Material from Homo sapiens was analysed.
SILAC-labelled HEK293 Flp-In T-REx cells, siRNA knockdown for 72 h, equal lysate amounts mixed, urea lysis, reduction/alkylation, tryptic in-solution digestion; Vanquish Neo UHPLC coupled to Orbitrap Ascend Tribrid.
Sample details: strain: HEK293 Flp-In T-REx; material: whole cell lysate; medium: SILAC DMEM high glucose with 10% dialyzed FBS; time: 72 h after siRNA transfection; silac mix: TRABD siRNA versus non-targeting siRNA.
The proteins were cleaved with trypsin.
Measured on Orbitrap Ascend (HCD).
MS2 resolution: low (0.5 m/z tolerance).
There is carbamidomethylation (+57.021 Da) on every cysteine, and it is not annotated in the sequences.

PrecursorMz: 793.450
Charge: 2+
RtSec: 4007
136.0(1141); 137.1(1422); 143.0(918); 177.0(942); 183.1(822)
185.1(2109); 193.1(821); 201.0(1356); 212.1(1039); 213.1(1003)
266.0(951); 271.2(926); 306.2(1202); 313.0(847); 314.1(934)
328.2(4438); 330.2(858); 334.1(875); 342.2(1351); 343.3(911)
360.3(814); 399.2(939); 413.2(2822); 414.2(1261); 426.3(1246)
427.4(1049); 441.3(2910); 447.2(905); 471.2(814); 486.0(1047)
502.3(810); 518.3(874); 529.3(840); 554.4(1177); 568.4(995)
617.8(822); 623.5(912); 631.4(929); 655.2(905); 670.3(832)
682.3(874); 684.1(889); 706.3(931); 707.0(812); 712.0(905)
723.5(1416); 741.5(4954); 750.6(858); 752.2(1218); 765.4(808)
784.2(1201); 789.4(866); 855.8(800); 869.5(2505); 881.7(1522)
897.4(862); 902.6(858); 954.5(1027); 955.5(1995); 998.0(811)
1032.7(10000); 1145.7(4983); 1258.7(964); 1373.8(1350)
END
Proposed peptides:
#1 VLDIIYQPQAIFR[Label:13C(6)15N(4)], confident, 99%
Matched intensity: 43%
Bond coverage: 7 of 12
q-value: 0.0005
From protein: Notchless protein homolog 1 (NLE1, Q9NVX2)
Protein positions: 87-99
Precursor neutral mass: 1584.885 Da
Peak annotations:
136.0: immonium Y
185.1: y1
328.2: b3
413.2: a4
441.3: b4
554.4: b5
741.5: y6
869.5: y7
1032.7: y8
1145.7: y9
1258.7: y10
1373.8: y11